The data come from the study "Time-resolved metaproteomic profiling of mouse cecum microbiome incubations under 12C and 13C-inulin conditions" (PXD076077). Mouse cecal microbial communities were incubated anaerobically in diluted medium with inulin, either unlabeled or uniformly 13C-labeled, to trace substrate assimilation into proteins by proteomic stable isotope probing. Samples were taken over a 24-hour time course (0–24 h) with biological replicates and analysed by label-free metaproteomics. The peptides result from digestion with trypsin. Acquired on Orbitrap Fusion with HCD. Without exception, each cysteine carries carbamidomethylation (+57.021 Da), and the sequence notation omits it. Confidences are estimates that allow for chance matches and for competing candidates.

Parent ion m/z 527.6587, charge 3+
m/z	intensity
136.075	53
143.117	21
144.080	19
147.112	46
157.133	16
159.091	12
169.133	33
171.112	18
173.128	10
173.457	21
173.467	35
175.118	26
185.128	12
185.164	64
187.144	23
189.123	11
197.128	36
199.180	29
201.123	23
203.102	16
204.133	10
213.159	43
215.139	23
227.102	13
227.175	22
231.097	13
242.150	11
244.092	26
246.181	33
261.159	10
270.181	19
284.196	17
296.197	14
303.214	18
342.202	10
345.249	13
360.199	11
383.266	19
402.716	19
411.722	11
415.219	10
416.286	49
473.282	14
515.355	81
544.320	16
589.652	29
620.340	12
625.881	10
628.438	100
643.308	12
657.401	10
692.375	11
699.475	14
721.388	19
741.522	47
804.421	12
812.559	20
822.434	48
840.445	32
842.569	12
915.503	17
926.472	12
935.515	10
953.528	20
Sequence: VPVPTGSTTLLVAVVK, 0.99
Chemical formula: C73H129N17O21; Theoretical neutral mass: 1579.9549 Da; Matched intensity: 62%; Cleavages seen: 10 of 15; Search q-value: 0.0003
Peak annotations:
136.075	53	?
143.117	21	internal VA-28
144.080	19	?
147.112	46	y1
157.133	16	?
159.091	12	?
169.133	33	a2
171.112	18	internal VA
173.128	10	y3^2
173.457	21	?
173.467	35	?
175.118	26	?
185.128	12	?
185.164	64	internal LV-28
187.144	23	internal TL-28
189.123	11	?
197.128	36	b2
199.180	29	internal LL-28
201.123	23	?
203.102	16	internal TT
204.133	10	?
213.159	43	internal LV
215.139	23	internal TL
227.102	13	?
227.175	22	internal LL
231.097	13	?
242.150	11	?
244.092	26	?
246.181	33	y2
261.159	10	?
270.181	19	internal VAV
284.196	17	internal LVA
296.197	14	b3
303.214	18	?
342.202	10	?
345.249	13	y3
360.199	11	?
383.266	19	internal LVAV
402.716	19	?
411.722	11	?
415.219	10	?
416.286	49	y4
473.282	14	?
515.355	81	y5
544.320	16	?
589.652	29	?
620.340	12	b7-18
625.881	10	?
628.438	100	y6
643.308	12	?
657.401	10	?
692.375	11	?
699.475	14	?
721.388	19	b8-18
741.522	47	y7
804.421	12	?
812.559	20	?
822.434	48	b9-18
840.445	32	b9
842.569	12	y8
915.503	17	?
926.472	12	?
935.515	10	b10-18
953.528	20	b10